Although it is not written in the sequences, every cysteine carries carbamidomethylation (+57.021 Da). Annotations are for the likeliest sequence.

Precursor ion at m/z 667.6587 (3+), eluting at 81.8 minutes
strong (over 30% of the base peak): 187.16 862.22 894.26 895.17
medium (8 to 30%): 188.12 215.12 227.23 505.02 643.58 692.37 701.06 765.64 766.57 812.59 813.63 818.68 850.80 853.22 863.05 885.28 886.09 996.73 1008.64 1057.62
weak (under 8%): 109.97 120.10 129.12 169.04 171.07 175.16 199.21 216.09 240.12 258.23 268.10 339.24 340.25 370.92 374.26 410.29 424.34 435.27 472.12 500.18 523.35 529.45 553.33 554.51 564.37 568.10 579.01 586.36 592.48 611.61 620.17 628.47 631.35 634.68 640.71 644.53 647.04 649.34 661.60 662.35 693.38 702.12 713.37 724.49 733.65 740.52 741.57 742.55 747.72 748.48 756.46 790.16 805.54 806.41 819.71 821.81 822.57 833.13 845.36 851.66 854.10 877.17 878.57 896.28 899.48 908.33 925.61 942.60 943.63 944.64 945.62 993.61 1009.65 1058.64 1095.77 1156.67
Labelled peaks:
- y1, 175.16
- a2, 187.16
- b2, 215.12
- y3, 435.27
- y4, 564.37
- y10 2+, 643.58
- y5, 692.37
- y5 M+1, 693.38
- y11 2+, 701.06
- y12 2+, 765.64
- y6, 805.54
- y6 M+1, 806.41
- b8, 845.36
- y14 2+, 850.80
- y15 2+, 894.26
- y7, 942.60
- y8, 1057.62
- y8 M+1, 1058.64
- y9, 1156.67
Best hit: TLSGLEDEVDHLQEM[Oxidation]LR (99%)
Modified residues: oxidation on M15 | Elemental formula: C83H137N23O32S | Calculated monoisotopic mass: 1999.9521 Da | Bond coverage: 13 of 16 | Protein's organism: Toxoplasma gondii | Neutral mass: 1999.954 Da | Residues the ladder does not order: T1-L2, G4-L5, M15-L16

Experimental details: Sampled organism(s): Toxoplasma gondii. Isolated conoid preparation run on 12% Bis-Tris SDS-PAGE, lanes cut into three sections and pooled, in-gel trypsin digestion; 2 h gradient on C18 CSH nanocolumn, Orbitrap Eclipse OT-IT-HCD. Protease: trypsin. Note that the instrument was Orbitrap Eclipse. Expect fragment mass errors of up to 0.5 m/z.